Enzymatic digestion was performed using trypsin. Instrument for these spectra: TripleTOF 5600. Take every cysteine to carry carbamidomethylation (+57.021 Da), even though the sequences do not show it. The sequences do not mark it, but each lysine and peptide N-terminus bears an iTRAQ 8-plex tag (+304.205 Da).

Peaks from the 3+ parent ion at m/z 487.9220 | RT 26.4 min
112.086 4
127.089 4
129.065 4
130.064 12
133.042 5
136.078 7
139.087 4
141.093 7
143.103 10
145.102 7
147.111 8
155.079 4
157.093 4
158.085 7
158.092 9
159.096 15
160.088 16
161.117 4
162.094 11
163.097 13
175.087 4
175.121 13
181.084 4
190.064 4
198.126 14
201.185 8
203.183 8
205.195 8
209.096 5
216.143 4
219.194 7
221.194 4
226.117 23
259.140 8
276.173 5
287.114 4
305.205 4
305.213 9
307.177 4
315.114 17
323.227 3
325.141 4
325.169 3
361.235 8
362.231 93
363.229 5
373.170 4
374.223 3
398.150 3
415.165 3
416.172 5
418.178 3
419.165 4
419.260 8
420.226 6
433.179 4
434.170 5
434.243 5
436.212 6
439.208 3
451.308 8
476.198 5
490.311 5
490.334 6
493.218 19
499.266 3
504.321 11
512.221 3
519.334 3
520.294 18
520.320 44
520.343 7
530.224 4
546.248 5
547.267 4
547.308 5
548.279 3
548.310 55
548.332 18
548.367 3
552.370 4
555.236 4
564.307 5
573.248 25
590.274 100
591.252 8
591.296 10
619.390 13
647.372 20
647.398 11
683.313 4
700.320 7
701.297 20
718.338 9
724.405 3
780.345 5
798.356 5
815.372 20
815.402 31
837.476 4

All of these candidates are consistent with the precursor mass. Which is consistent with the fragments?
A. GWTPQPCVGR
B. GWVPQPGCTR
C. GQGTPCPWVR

Candidate B: GWVPQPGCTR.

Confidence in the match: confident
Peaks accounted for: imm. R-NH3 112.086, imm. C(cam) 133.042, y1-NH3 158.092, y1 175.121, int PQ 226.117, y2-NH3 259.140, cleaved tag 305.213, b1 362.231, y3-NH3 419.165, y4-NH3 476.198, y4 493.218, a2 520.320, b2 548.310, y5-NH3 573.248, y5 590.274, a3 619.390, b3 647.372, y6-H2O 700.320, y6-NH3 701.297, y6 718.338, y7-NH3 798.356, y7 815.372